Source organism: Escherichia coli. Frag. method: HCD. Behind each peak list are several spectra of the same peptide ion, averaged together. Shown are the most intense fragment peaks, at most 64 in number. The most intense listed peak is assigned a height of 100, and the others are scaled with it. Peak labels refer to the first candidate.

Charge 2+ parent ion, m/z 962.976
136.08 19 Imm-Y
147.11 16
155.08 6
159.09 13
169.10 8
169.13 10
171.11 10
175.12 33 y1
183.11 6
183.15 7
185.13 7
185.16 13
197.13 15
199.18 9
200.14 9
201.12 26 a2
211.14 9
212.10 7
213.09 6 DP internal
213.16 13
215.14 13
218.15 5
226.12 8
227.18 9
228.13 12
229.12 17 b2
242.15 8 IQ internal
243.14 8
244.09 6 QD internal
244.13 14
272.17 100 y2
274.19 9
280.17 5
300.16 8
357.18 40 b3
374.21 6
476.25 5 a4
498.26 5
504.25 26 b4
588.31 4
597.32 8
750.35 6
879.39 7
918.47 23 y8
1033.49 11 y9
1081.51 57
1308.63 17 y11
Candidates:
  DIQFIFQDPYASLDPR, 99%
Modifications: none
Chemical formula: C89H129N21O27
Matched intensity: 49%
Protein match: Glutathione import ATP-binding protein GsiA (gsiA, P75796)
Protein positions: 402-417
Protein's organism: Escherichia coli